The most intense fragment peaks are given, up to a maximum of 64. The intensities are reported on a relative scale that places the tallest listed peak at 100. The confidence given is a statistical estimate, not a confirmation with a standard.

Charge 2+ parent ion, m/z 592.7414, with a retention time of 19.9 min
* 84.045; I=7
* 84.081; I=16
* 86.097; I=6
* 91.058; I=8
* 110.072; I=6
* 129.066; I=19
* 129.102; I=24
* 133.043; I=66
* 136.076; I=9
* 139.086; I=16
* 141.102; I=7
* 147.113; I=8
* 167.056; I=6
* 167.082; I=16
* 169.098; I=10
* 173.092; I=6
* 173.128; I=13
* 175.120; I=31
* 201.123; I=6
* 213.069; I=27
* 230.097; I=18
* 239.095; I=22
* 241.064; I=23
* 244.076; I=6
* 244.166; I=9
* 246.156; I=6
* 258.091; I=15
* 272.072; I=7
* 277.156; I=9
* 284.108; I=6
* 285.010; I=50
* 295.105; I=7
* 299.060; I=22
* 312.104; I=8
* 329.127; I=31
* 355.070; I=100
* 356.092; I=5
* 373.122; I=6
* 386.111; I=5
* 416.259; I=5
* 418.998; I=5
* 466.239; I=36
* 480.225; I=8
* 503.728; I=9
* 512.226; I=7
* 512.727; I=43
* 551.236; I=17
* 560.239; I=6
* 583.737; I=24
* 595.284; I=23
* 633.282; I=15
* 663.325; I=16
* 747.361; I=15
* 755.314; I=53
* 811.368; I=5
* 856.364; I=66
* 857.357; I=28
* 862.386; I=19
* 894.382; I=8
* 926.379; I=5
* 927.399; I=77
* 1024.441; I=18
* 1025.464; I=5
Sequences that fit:
#1 C[Carbamidomethyl]PATC[Carbamidomethyl]EGYAR (prob. 90%)
Monoisotopic mass: 1183.4750 Da
Precursor mass error: -5.7 ppm
Intensity explained: 47%
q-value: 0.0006
Measured neutral mass: 1183.468 Da
Order taken from the database: G7-Y8
Ion assignments: 84.045: Imm-E-H2O | 133.043: a1 | 136.076: Imm-Y | 141.102: internal-PA-CO | 169.098: internal-PA | 173.092: internal-AT | 175.120: y1 | 230.097: a2 | 246.156: y2 | 258.091: b2 | 329.127: b3 | 466.239: y4 | 503.728: y9-H2O²⁺ | 512.727: y9²⁺ | 583.737: p-H2O²⁺ | 595.284: y5 | 755.314: y6 | 856.364: y7 | 927.399: y8 | 1024.441: y9

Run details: Source organism: Dreissena polymorpha. Digestion protease: trypsin. Acquisition instrument: Q Exactive HF.